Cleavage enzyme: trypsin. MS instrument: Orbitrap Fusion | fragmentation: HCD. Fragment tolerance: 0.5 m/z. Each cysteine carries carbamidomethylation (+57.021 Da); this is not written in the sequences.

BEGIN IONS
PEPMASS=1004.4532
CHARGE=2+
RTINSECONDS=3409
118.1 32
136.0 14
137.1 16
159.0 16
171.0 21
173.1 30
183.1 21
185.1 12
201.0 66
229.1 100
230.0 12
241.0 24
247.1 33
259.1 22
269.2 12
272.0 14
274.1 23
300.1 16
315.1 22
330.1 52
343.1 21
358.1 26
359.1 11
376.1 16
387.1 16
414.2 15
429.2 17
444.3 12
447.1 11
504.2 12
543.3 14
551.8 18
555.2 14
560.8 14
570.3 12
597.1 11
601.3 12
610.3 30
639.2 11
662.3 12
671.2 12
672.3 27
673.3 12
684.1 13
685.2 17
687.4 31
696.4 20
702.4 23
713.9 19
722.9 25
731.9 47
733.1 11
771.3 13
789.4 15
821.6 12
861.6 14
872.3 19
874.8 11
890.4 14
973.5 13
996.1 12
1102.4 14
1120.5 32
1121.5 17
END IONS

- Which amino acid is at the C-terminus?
  The residue is valine (V).

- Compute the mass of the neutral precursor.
  Take the m/z, subtract 1.00728, multiply what remains by 2, and you get 2006.892 Da.

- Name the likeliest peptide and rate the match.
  {"TGDLGGSNSTTEVGDAVAEEV": "99%"}

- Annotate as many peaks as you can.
  118.1: y1; 159.0: b2; 247.1: y2; 274.1: b3; 376.1: y3; 387.1: b4; 429.2: y4-H2O; 444.3: b5; 447.1: y4; 570.3: b7-H2O; 685.2: b8-NH3; 702.4: b8; 771.3: b9-H2O or y8-H2O; 789.4: y8 or b9; 872.3: b10-H2O; 890.4: b10; 1102.4: b12-H2O; 1120.5: b12; 1121.5: b12 M+1

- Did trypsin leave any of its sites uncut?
  No missed sites.

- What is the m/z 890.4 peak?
  It is b10 at m/z 890.4: the first 10 residues (TGDLGGSNST), charge 1+.

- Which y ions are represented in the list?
  y1, y2, y3 and y4.